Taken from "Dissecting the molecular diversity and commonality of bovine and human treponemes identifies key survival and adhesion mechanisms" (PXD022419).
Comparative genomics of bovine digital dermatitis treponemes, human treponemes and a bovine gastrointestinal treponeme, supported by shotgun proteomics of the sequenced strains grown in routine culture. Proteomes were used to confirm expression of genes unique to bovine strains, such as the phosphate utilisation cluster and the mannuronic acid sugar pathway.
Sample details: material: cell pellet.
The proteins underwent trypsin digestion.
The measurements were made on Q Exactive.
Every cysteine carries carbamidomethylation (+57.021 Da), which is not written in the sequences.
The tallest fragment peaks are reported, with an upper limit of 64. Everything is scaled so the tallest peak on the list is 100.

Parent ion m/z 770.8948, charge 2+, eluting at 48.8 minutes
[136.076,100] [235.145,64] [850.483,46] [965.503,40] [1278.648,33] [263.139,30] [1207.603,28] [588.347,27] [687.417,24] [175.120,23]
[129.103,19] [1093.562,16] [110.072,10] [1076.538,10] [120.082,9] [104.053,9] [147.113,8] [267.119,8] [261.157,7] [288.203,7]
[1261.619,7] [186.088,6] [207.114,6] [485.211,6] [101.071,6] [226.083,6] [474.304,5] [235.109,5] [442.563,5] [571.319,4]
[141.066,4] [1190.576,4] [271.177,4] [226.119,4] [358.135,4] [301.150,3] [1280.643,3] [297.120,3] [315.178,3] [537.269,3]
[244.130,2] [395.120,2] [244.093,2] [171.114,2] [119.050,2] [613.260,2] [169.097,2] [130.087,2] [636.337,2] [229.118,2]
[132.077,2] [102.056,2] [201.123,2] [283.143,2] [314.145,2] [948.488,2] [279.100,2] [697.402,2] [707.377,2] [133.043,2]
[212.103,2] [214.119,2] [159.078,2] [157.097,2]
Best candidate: VYANQDYVNSVLR
Reliability: high
PTMs: none
Elemental formula: C68H105N19O22
Bond coverage: 10 of 12
Measured neutral mass: 1539.775 Da
Explained peaks:
| m/z | ion |
|---|---|
| 101.07 | imm. Q |
| 136.08 | imm. Y |
| 175.12 | y1 |
| 186.09 | internal-AN |
| 207.11 | internal-YA-CO |
| 214.12 | internal-VN |
| 235.11 | internal-YA |
| 235.15 | a2 |
| 244.09 | internal-QD |
| 263.14 | b2 |
| 271.18 | y2-NH3 |
| 279.10 | internal-DY |
| 283.14 | internal-VNS-H2O |
| 288.20 | y2 |
| 301.15 | internal-VNS |
| 314.15 | internal-ANQ |
| 358.14 | internal-NQD |
| 474.30 | y4 |
| 571.32 | y5-NH3 |
| 588.35 | y5 |
| 687.42 | y6 |
| 850.48 | y7 |
| 948.49 | y8-NH3 |
| 965.50 | y8 |
| 1076.54 | y9-NH3 |
| 1093.56 | y9 |
| 1190.58 | y10-NH3 |
| 1207.60 | y10 |
| 1261.62 | y11-NH3 |
| 1278.65 | y11 |